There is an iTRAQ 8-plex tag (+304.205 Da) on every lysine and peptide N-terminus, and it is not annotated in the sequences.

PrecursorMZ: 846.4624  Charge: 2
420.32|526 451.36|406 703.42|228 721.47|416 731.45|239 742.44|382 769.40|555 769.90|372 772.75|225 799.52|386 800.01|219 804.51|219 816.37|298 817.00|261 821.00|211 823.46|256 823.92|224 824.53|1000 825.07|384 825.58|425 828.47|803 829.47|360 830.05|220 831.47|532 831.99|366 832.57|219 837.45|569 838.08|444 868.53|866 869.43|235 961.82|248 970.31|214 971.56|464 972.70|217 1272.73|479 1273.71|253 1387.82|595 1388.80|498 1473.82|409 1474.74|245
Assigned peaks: 824.53 = y4; 868.53 = b5; 837.45 = precursor-H2O²⁺; 420.32 = b1; 1272.73 = y8; 971.56 = y5; 721.47 = b4; 451.36 = y1; 1273.71 = y8 13C; 869.43 = b5 13C; 703.42 = b4-H2O; 972.70 = y5 13C
Peptide candidates:
  DTSLFPFEK	0.95
Elemental formula: C65[13C]14H122N16[15N]2O22; Calculated mass: 1690.9391 Da; Mass error: -17.1 ppm; Bonds covered: 4 of 8; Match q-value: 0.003; Order taken from the database: T2-L4, P6-E8

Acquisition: Sample source (organism): Rattus norvegicus. The sample: strain: Sprague Dawley; material: primary neonatal cardiomyocytes; treatment: anti-Flag immunoprecipitation; medium: DMEM/F12 with 10% fetal bovine serum; mixed conditions: 3 Flag-MEF2A transfected and 3 non-transfected control IPs. Digestion: trypsin. Data were collected with CID fragmentation on Orbitrap Fusion. Expect fragment mass errors of up to 0.5 m/z.